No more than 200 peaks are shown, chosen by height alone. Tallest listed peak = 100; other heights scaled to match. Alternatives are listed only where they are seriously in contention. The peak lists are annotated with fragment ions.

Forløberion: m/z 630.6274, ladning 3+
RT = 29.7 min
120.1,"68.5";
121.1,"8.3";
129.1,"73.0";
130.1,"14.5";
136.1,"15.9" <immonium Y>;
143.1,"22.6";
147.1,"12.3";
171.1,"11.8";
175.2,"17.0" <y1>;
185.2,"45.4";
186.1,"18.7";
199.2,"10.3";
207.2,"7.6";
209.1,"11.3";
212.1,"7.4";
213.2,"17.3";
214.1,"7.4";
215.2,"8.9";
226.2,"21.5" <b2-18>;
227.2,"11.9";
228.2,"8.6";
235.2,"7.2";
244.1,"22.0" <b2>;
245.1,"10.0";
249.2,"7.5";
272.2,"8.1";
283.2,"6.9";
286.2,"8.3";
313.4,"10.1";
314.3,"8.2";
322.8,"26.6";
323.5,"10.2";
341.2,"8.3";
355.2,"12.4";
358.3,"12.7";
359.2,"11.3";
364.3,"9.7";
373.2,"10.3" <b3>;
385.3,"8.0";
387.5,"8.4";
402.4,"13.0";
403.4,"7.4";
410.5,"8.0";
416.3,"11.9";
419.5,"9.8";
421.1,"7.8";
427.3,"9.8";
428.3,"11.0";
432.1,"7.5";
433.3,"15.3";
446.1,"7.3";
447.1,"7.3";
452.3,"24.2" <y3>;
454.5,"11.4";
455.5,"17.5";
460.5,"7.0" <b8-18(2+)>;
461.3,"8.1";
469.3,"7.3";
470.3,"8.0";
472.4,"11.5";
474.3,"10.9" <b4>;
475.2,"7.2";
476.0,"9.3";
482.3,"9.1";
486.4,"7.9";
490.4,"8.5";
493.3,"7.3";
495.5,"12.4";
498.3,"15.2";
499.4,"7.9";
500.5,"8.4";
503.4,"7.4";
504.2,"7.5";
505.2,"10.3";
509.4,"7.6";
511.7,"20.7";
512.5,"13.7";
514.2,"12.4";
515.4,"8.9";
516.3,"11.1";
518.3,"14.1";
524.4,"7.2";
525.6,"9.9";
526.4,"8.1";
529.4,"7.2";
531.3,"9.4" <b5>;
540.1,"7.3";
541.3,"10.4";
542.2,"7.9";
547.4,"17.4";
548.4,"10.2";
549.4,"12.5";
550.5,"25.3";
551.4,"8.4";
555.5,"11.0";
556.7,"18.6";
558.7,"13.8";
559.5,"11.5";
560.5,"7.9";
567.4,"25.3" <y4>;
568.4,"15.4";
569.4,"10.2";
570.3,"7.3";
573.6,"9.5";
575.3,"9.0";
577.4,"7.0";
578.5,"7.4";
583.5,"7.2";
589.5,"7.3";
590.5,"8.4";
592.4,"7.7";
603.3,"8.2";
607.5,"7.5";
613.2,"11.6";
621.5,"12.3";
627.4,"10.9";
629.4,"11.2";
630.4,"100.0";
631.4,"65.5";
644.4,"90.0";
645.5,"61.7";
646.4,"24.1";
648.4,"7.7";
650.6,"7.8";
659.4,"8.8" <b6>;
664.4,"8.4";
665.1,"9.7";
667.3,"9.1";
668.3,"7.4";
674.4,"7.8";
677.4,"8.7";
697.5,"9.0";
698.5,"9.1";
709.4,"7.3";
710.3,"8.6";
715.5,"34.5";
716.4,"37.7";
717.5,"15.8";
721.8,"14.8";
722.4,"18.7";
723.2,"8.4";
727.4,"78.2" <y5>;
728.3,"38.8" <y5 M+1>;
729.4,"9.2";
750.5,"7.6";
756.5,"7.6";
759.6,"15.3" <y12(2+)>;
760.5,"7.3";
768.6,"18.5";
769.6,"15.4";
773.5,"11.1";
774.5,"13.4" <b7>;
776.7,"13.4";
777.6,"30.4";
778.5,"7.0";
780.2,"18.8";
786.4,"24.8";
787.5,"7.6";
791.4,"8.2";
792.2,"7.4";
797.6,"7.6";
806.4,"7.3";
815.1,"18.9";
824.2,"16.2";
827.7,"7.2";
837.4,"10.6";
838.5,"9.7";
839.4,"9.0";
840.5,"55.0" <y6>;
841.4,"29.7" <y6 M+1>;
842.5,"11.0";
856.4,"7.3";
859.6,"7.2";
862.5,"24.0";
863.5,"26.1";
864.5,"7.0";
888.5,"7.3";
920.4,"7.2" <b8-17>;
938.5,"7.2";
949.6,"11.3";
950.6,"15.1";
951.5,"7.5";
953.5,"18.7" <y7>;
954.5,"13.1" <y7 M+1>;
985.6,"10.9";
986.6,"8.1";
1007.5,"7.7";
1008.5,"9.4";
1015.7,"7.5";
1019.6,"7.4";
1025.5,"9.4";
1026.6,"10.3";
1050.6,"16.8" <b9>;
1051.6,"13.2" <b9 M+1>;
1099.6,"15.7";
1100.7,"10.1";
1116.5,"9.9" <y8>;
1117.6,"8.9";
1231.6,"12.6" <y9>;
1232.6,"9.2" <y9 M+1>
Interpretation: DKETGKDYLLC[+57.0215]DYNR
P(correct): 99%
Other possibilities: none in contention
Modifications: carbamidomethylation on C11; Chemical formula: C80H124N22O29S; Monoisotopic mass: 1888.8625 Da; Mass error: -1.1 ppm; Share of listed intensity explained: 18%; Backbone bonds with an ion: 12 of 14; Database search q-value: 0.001; Residues the ladder does not order: D1-K2, Y13-N14

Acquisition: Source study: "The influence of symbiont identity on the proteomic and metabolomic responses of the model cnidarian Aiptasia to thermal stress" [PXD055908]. Biological source: Exaiptasia diaphana. Experimental condition: material: host tissue fraction (symbionts removed). Protein cleavage by trypsin. Acquired on Orbitrap Fusion Lumos with HCD. Fragment m/z values are accurate only to about 0.5.